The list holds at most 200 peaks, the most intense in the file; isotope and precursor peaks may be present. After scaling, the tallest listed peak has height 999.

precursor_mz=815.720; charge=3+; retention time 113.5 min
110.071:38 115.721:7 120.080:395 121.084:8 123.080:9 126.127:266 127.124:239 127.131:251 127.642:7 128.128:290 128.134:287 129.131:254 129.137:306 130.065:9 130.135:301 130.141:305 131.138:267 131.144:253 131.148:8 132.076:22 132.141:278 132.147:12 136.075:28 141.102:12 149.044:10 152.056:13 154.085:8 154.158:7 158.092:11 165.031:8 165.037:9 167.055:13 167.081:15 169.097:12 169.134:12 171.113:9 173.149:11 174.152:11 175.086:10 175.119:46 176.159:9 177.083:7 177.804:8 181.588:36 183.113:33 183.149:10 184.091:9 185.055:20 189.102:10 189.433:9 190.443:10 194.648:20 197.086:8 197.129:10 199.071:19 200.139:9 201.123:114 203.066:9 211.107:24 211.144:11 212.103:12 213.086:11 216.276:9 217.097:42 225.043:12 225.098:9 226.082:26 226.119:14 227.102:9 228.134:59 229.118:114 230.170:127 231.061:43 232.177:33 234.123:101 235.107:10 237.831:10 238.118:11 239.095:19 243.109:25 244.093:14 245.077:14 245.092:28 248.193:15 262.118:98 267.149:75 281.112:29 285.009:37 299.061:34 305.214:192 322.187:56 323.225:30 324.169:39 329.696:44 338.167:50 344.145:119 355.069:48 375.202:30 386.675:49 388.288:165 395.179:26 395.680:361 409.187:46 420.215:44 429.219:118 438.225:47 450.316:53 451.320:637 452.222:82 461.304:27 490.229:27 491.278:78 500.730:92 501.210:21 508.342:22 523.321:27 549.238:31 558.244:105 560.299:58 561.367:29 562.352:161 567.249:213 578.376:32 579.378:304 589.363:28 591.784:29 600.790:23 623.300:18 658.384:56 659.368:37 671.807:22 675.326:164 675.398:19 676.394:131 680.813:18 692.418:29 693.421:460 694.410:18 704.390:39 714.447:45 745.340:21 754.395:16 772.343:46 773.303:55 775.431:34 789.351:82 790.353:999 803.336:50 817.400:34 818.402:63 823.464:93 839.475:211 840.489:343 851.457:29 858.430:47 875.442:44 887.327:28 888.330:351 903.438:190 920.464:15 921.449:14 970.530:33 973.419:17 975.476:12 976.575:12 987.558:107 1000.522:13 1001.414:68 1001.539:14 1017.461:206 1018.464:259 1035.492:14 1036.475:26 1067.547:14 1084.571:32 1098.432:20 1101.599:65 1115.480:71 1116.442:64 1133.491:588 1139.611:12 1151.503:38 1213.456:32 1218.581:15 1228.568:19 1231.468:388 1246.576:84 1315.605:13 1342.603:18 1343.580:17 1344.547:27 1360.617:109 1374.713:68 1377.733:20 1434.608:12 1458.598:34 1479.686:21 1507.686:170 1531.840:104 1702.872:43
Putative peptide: [+304.2071]-DAS[+79.9663]DDLDDLNFFNQK[+304.2071] [99%]
Mods: a TMTpro tag on the N-terminus, phosphorylation on S3 and a TMTpro tag on K15
Elemental formula: C91[13C]14H160N21[15N]4O39P
Matched intensity: 69%
Bond coverage: 12 of 14
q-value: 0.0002
From protein: Eukaryotic translation initiation factor 2 subunit 2 (Eif2s2, Q99L45)
Location: 65-79
Organism: Mus musculus
Measured neutral mass: 2444.138 Da
Residues whose order the peaks leave open: D1-A2, S3-D4
Explained peaks:
m/z 790.353: b5-H3PO4
m/z 451.320: y1
m/z 1133.491: b8-H3PO4
m/z 693.421: y3
m/z 120.080: immonium F
m/z 1231.468: b8
m/z 888.330: b5
m/z 840.489: y4
m/z 129.137: reporter
m/z 130.141: reporter
m/z 579.378: y2
m/z 130.135: reporter
m/z 128.128: reporter
m/z 128.134: reporter
m/z 132.141: reporter
m/z 131.138: reporter
m/z 126.127: reporter
m/z 1018.464: b7-H3PO4
m/z 129.131: reporter
m/z 131.144: reporter
m/z 127.131: reporter
m/z 127.124: reporter
m/z 305.214: intact tag
m/z 903.438: b6-H3PO4
m/z 1507.686: b11-H3PO4
m/z 675.326: b4-H3PO4
m/z 562.352: y2-NH3
m/z 676.394: y3-NH3
m/z 344.145: internal DDL
m/z 229.118: internal DL
m/z 201.123: internal DL-CO
m/z 1360.617: b10-H3PO4
m/z 987.558: y5
m/z 234.123: internal NF-CO
m/z 262.118: internal NF
m/z 823.464: y4-NH3
m/z 1246.576: b9-H3PO4
m/z 491.278: b2
m/z 1001.414: b6
m/z 1101.599: y6
m/z 1116.442: b7
m/z 228.134: internal LN
m/z 560.299: b3-H3PO4
m/z 773.303: b4
m/z 409.187: internal NFF
m/z 231.061: internal DD
m/z 1458.598: b10
m/z 970.530: y5-NH3
m/z 1213.456: b8-H2O
m/z 1084.571: y6-NH3
m/z 375.202: internal LNF
m/z 561.367: y2-H2O
m/z 1344.547: b9
m/z 490.229: internal DLNF
m/z 243.109: internal NQ
m/z 1098.432: b7-H2O
m/z 973.419: a6
m/z 132.147: reporter
m/z 200.139: internal LN-CO
m/z 203.066: internal DD-CO
m/z 121.084: immonium F isotope
m/z 131.148: reporter

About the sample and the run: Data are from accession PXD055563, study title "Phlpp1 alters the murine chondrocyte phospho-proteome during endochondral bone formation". Sample origin: Mus musculus. The sample: material: chondrocytes; extract: phosphopeptide enriched (Fe-NTA); fraction: 04. The digestion used trypsin. Instrument of acquisition: Orbitrap Fusion Lumos.